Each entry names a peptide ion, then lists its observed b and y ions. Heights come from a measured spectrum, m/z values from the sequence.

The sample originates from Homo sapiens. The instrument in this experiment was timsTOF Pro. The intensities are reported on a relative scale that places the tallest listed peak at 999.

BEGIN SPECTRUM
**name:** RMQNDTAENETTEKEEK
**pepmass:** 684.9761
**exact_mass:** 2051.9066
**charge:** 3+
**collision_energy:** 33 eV
Peak m/z	Intensity	Annotation
276.1554	500	y_2
288.1489	544	b_2
323.1423	721	b_5^2
530.2504	411	b_4
533.2930	583	y_4
595.2488	655	b_10^2
618.7831	560	y_10^2
645.2773	450	b_5
654.3017	999	y_11^2
662.3356	405	y_5
746.3250	433	b_6
763.3832	283	y_6
817.3621	494	b_7
819.3605	344	y_14^2
864.4309	333	y_7
889.3865	605	b_15^2
946.4047	333	b_8
993.4735	322	y_8
1107.5165	328	y_9
1236.5590	328	y_10
END SPECTRUM

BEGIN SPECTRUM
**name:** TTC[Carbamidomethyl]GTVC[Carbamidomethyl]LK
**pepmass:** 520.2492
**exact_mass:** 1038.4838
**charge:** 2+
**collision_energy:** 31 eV
Peak m/z	Intensity	Annotation
363.1333	446	b_3
420.2275	616	y_3
519.2960	606	y_4
620.3436	348	y_5
677.3651	678	y_6
837.3958	999	y_7
938.4434	606	y_8
END SPECTRUM

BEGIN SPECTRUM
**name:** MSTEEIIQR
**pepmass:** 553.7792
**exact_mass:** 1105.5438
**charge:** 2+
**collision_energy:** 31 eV
Peak m/z	Intensity	Annotation
303.1775	464	y_2
320.1275	356	b_3
416.2616	356	y_3
529.3456	610	y_4
578.2126	250	b_5
658.3882	623	y_5
787.4308	569	y_6
888.4785	979	y_7
975.5106	999	y_8
END SPECTRUM

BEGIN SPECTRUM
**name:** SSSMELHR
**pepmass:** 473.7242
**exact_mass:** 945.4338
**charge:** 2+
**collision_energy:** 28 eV
Peak m/z	Intensity	Annotation
312.1779	505	y_2
393.1439	380	b_4
425.2619	500	y_3
522.1865	590	b_5
554.3045	999	y_4
685.3450	551	y_5
772.3770	653	y_6
859.4091	267	y_7
END SPECTRUM

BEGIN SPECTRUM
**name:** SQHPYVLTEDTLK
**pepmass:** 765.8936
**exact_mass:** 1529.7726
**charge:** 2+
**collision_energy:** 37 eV
Peak m/z	Intensity	Annotation
353.1568	677	b_3
361.2445	999	y_3
605.3141	619	y_5
706.3618	413	y_6
712.3413	660	b_6
819.4458	595	y_7
825.4254	694	b_7
1081.5775	281	y_9
1178.6304	702	y_10
1384.6743	503	b_12
END SPECTRUM

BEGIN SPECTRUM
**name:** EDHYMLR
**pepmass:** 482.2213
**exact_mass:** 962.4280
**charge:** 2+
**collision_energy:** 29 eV
Peak m/z	Intensity	Annotation
288.2030	72	y_2
382.1357	219	b_3
419.2435	320	y_3
545.1990	292	b_4
582.3068	999	y_4
676.2396	224	b_5
719.3657	163	y_5
789.3236	37	b_6
834.3927	92	y_6
END SPECTRUM

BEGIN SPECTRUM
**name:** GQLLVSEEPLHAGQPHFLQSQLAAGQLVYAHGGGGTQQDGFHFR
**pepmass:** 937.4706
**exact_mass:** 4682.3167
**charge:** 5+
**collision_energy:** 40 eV
Peak m/z	Intensity	Annotation
299.1714	838	b_3
459.2463	818	y_3
568.2676	797	y_9^2
663.3362	404	y_5
682.3105	212	y_13^2
750.8400	999	y_14^2
778.9070	908	b_15^2
867.8902	726	y_16^2
1066.5065	696	y_20^2
1205.6293	717	b_22^2
1258.1149	424	y_24^2
END SPECTRUM

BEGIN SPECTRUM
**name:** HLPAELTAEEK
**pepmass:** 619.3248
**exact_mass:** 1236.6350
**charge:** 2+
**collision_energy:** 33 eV
Peak m/z	Intensity	Annotation
548.2827	96	b_5
661.3668	701	b_6
819.4094	999	y_7
833.4516	850	b_8
890.4465	648	y_8
987.4993	691	y_9
1091.5367	489	b_10
END SPECTRUM